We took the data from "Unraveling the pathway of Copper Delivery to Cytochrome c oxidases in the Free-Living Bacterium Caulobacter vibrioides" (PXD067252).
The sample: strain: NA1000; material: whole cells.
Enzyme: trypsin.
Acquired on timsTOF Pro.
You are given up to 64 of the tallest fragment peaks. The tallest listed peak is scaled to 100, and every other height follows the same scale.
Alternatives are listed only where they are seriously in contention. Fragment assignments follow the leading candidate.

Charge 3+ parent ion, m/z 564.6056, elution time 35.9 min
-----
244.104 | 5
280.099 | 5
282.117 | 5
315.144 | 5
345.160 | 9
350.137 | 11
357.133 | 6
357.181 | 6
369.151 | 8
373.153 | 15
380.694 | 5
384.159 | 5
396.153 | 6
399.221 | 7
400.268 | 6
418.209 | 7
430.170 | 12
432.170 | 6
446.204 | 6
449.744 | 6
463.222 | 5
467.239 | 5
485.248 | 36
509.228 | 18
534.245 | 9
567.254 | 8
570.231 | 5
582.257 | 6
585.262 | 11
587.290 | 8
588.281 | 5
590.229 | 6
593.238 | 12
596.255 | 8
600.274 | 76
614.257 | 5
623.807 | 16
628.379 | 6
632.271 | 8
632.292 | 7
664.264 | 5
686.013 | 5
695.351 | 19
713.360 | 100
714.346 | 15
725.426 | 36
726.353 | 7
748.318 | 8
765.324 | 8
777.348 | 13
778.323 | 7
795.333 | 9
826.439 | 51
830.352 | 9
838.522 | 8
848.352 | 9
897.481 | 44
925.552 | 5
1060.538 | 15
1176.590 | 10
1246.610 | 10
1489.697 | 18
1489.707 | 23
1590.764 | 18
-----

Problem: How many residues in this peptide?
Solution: 16 residues long.

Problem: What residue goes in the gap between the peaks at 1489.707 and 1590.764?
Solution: Subtraction gives 101.057, which matches the residue mass of threonine (T) (101.048).

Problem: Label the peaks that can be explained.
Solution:
mz,ion
485.25,y5
600.27,y6 +D
713.36,y7 +L
357.18,y7^2
826.44,y8 +L
897.48,y9 +A
1060.54,y10 +Y
588.28,y11^2 +D
1246.61,y12 +A
623.81,y12^2
1489.71,y14 +GW
1590.76,y15 +T
446.20,b4
632.27,b6 +AD
795.33,b7 +Y
467.24,y5-H2O
582.26,y6-H2O
695.35,y7-H2O
614.26,b6-H2O
848.35,b8-H2O
418.21,a4
315.14,internal-GWA
350.14,internal-ADY
373.15,internal-WAD
430.17,internal-GWAD
463.22,internal-DYAL

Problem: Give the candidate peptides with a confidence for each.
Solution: TTGWADYALLDSGHGK
Reliability: 0.99

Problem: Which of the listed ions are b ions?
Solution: b4, b6 and b7.